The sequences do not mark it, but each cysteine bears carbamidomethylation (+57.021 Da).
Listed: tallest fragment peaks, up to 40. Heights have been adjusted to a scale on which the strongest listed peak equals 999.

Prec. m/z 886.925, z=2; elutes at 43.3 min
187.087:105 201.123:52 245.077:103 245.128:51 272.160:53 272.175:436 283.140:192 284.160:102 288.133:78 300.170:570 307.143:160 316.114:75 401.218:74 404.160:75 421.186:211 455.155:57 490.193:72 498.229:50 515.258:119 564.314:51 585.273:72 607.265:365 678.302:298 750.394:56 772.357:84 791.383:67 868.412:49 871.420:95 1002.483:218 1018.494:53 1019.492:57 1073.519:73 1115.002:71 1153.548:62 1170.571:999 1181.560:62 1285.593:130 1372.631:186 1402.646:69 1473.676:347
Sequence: IWTSDPANPLAWNCK (99%)
Mods: only the fixed ones; Intensity explained: 78%; Bond coverage: 11 of 14; Protein match: Protein transport protein SEC13 (SEC13, G0SA60); Taxon: Chaetomium thermophilum; Neutral mass: 1771.835 Da; Residues the ladder does not order: I1-W2, N8-P9, C14-K15
Ion assignments: 272.175 a2 | 283.140 internal PAN | 288.133 internal WT | 300.170 b2 | 307.143 y2 | 401.218 b3 | 404.160 y3-NH3 | 421.186 y3 | 490.193 internal WTSD | 564.314 internal PANPLA | 607.265 y4 | 678.302 y5 | 791.383 y6 | 871.420 y7-NH3 | 1002.483 y8 | 1073.519 y9 | 1153.548 y10-NH3 | 1170.571 y10 | 1285.593 y11 | 1372.631 y12 | 1473.676 y13

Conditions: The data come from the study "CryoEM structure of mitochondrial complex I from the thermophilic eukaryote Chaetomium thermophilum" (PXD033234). Material from Thermochaetoides thermophila was analysed. Sample conditions: material: purified mitochondrial complex I. Proteolytic enzyme: trypsin. Fragment spectra were generated by HCD and measured on Orbitrap Fusion Lumos.